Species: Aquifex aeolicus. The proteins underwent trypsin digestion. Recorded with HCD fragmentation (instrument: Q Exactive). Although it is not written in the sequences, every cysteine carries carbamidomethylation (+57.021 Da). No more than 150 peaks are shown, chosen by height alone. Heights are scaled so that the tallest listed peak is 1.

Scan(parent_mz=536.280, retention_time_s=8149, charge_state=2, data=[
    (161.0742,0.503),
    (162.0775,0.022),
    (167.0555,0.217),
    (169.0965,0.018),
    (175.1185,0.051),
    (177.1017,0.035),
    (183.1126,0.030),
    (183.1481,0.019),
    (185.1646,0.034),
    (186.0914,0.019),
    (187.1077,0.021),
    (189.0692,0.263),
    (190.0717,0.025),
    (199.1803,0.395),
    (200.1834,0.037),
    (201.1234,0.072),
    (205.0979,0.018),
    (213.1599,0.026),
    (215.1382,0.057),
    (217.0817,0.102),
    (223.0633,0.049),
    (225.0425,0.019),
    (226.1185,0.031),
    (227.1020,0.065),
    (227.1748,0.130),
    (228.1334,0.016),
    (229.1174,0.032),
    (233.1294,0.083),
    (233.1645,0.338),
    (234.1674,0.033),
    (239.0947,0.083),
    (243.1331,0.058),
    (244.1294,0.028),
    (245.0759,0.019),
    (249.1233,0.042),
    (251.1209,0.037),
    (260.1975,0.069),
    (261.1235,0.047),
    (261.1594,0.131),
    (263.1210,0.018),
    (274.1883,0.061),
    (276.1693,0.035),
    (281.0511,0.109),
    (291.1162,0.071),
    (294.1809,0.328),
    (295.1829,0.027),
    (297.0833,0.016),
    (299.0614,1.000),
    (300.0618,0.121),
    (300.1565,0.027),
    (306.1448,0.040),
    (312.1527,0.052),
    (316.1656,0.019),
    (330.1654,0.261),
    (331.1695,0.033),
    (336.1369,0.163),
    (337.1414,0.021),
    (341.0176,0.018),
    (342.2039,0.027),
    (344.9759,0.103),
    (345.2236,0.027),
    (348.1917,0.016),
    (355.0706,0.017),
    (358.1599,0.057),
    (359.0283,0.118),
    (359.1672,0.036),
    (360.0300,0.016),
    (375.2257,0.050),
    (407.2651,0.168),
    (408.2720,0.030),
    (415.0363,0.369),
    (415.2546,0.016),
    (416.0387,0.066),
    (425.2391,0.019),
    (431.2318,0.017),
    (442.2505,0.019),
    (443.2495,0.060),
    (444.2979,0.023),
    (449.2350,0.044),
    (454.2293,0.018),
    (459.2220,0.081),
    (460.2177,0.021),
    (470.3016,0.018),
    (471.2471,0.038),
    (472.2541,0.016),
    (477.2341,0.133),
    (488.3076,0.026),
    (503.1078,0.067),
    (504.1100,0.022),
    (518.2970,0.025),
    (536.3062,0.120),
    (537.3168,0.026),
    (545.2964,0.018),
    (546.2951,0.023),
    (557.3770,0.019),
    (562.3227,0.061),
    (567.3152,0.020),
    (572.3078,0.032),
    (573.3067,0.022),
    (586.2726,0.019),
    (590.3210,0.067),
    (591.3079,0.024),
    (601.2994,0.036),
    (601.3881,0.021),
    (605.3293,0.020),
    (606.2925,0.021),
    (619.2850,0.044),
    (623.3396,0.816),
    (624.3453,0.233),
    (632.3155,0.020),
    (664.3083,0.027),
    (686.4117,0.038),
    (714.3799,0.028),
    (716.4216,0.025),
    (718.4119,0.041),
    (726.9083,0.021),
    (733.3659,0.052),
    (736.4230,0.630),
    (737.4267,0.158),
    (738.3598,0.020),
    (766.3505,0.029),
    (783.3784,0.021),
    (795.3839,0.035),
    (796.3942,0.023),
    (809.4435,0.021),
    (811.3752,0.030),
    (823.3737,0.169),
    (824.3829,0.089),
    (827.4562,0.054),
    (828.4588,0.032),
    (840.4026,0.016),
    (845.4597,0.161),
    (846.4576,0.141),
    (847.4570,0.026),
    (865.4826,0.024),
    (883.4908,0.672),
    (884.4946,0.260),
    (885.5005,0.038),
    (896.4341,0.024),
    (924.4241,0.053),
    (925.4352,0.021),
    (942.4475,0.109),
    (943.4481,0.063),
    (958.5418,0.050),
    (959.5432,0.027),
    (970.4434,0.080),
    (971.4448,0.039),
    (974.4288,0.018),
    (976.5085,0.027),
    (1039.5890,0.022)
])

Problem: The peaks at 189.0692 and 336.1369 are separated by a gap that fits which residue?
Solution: The residue matching the gap of 147.0677 is phenylalanine (F), residue mass 147.0684.

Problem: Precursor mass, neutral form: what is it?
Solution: Result 1070.545 Da; calc: (m/z − 1.00728) × 2.

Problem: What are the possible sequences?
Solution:
- GMFLSELFK (99%)

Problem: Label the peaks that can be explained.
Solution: 294.1809: y2, 407.2651: y3, 623.3396: y5, 736.4230: y6, 883.4908: y7, 442.2505: y7++, 189.0692: b2, 336.1369: b3, 276.1693: y2-H2O, 518.2970: y4-H2O, 605.3293: y5-H2O, 718.4119: y6-H2O, 865.4826: y7-H2O, 161.0742: a2, 312.1527: internal LSE-H2O, 330.1654: internal LSE, 348.1917: internal FLS, 443.2495: internal LSEL, 477.2341: internal FLSE, 162.0775: a2 isotope, 190.0717: b2 isotope, 295.1829: y2 isotope, 331.1695: internal LSE isotope, 337.1414: b3 isotope, 408.2720: y3 isotope, 624.3453: y5 isotope, 737.4267: y6 isotope, 884.4946: y7 isotope, 885.5005: y7 2nd isotope